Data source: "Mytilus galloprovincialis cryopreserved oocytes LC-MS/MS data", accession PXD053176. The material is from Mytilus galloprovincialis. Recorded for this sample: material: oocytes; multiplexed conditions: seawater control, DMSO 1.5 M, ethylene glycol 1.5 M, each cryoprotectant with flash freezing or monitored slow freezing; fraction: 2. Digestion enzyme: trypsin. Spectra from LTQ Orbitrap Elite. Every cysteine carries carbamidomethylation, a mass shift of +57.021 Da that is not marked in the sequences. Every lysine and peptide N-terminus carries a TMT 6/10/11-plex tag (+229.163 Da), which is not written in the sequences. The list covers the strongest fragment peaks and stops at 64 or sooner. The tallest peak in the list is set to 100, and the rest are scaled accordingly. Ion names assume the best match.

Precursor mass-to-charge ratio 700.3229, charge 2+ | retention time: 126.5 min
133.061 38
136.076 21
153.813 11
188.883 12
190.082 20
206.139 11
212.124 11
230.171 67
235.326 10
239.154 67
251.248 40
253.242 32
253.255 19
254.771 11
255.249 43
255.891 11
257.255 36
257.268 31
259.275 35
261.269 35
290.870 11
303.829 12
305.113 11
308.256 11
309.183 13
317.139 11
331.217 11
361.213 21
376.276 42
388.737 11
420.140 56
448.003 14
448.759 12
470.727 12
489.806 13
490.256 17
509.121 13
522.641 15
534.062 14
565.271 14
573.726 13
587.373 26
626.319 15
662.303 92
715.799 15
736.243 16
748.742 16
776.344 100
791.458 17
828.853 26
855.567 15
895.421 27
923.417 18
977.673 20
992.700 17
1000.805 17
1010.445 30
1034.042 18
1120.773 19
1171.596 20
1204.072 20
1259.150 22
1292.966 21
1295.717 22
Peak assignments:
133.061 y1
190.082 y2
361.213 b1
490.256 b2
662.303 b4
776.344 b5
923.417 b6
1010.445 b7
895.421 a6
230.171 cleaved tag
Likeliest peptide: MEGDNFSLSGN (confident, 99%)
PTMs: only the fixed ones
Formula: C55[13C]4H91N14[15N]O22S
Cleavages seen: 8 of 10
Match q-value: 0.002
Cleavage: one end was not made by the enzyme
Stretches of unproven order: G3-D4, L8-S9